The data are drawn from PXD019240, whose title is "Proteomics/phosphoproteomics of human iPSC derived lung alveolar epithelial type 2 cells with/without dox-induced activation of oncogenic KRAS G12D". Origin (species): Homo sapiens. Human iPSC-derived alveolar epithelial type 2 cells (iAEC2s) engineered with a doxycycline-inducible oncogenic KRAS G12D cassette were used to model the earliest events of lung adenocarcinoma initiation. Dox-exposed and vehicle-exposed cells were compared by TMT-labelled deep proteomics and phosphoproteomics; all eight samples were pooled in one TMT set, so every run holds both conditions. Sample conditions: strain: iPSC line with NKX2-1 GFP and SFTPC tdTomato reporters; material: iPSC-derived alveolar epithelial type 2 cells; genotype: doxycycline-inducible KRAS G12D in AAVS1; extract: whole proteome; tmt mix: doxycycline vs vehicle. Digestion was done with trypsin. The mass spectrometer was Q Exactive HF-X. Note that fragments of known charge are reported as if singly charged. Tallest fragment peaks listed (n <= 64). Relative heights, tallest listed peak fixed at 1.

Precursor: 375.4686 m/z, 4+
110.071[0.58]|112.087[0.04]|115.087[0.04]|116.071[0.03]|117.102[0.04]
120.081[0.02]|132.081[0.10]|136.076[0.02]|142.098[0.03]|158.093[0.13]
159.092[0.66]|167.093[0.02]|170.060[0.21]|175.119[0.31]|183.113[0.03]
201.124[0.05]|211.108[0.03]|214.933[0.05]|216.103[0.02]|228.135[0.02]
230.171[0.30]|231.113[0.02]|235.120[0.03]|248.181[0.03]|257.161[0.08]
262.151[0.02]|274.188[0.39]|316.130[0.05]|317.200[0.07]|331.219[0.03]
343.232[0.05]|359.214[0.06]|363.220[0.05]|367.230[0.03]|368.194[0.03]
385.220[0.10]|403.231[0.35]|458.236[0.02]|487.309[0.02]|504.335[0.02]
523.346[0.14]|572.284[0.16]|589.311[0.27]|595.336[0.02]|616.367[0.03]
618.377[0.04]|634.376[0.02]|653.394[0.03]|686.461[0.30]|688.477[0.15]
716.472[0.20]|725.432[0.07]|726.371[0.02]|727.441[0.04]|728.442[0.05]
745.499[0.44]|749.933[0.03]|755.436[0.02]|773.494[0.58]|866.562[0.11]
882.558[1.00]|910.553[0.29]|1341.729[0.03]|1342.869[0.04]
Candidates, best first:
  (tmt)-EK(tmt)GHWEVR, probability 0.99
Mods: a TMT 6/10/11-plex tag on the N-terminus and a TMT 6/10/11-plex tag on K2
Chemical formula: C62[13C]8H109N17[15N]2O17
Monoisotopic mass: 1497.8458 Da
Error: -0.3 ppm
Share of listed intensity explained: 75%
Bond coverage: 7 of 7
Measured neutral mass: 1497.845 Da
Order not shown by the fragments: none
Annotated peaks:
175.12 → y1
274.19 → y2
403.23 → y3
589.31 → y4
726.37 → y5
359.21 → b1
716.47 → b2
773.49 → b3
910.55 → b4
158.09 → y1-17
257.16 → y2-17
385.22 → y3-18
572.28 → y4-17
331.22 → a1
688.48 → a2
745.50 → a3
882.56 → a4
749.93 → precursor(2+)
316.13 → int(WE)
110.07 → imm(H)
112.09 → imm(R-17)
159.09 → imm(W)
230.17 → intact tag